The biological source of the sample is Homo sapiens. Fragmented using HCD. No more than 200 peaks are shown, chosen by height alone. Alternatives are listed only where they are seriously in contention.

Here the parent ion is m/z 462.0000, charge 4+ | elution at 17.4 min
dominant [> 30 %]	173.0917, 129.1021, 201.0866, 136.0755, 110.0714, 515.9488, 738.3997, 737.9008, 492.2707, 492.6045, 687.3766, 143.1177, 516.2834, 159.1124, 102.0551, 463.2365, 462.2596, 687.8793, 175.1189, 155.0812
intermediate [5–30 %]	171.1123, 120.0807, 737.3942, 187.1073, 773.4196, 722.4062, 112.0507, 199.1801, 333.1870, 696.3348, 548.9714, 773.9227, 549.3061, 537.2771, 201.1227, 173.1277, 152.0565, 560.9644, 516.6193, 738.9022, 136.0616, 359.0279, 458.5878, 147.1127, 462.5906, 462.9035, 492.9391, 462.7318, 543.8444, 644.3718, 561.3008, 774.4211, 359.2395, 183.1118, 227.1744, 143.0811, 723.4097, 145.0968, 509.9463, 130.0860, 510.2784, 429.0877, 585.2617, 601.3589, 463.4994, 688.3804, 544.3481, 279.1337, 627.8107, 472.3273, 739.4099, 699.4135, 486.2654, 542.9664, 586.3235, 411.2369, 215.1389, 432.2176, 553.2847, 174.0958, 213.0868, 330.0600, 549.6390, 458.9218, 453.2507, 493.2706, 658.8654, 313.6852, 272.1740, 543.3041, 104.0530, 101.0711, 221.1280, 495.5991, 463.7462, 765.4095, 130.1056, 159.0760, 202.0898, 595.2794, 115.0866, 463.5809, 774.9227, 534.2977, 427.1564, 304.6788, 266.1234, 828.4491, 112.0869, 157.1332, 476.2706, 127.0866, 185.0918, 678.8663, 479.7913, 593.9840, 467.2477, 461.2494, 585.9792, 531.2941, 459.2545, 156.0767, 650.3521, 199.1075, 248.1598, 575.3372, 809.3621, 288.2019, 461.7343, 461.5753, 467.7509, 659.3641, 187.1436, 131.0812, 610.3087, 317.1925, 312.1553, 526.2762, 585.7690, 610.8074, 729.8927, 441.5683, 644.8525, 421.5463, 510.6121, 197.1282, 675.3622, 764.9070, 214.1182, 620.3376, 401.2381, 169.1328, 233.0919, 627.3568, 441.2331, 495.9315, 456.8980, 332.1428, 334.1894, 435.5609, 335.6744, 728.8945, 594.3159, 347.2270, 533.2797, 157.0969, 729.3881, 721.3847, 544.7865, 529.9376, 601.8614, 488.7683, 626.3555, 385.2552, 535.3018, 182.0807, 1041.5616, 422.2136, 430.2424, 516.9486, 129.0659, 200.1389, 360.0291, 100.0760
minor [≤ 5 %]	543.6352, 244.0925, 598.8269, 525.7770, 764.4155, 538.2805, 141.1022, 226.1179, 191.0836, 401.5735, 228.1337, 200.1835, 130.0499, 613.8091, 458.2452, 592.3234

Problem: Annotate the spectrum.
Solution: 175.1189 (y1 +R), 333.1870 (y3 +SA), 479.7913 (y8^2+), 543.8444 (y9^2+ +K), 601.3589 (y10^2+ +D), 401.2381 (y10^3+), 658.8654 (y11^2+ +D), 687.3766 (y12^2+ +G), 458.5878 (y12^3+), 737.9008 (y13^2+ +T), 492.2707 (y13^3+), 773.4196 (y14^2+ +A), 515.9488 (y14^3+), 548.9714 (y15^3+ +V), 201.0866 (b2 +AE), 650.3521 (y11-17^2+), 678.8663 (y12-17^2+), 728.8945 (y13-18^2+), 764.4155 (y14-18^2+), 764.9070 (y14-17^2+), 173.0917 (a2), 102.0551 (Imm-E), 112.0869 (Imm-R-17), 174.0958 (a2 isotope), 202.0898 (b2 isotope), 334.1894 (y3 isotope), 401.5735 (y10^3+ isotope), 458.9218 (y12^3+ isotope), 459.2545 (y12^3+ 2nd isotope), 492.6045 (y13^3+ isotope), 492.9391 (y13^3+ 2nd isotope), 493.2706 (y13^3+ 3rd isotope), 516.2834 (y14^3+ isotope), 516.6193 (y14^3+ 2nd isotope), 516.9486 (y14^3+ 3rd isotope), 544.3481 (y9^2+ isotope), 549.3061 (y15^3+ isotope), 549.6390 (y15^3+ 2nd isotope), 601.8614 (y10^2+ isotope), 659.3641 (y11^2+ isotope), 687.8793 (y12^2+ isotope), 688.3804 (y12^2+ 2nd isotope), 738.3997 (y13^2+ isotope), 738.9022 (y13^2+ 2nd isotope), 739.4099 (y13^2+ 3rd isotope), 765.4095 (y14-17^2+ isotope), 773.9227 (y14^2+ isotope), 774.4211 (y14^2+ 2nd isotope), 774.9227 (y14^2+ 3rd isotope)

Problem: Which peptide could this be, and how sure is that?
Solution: AEVATGDDKKRIIDSAR (very strong)

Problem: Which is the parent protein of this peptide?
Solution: 14-3-3 protein sigma (SFN, P31947), residues 132 to 148.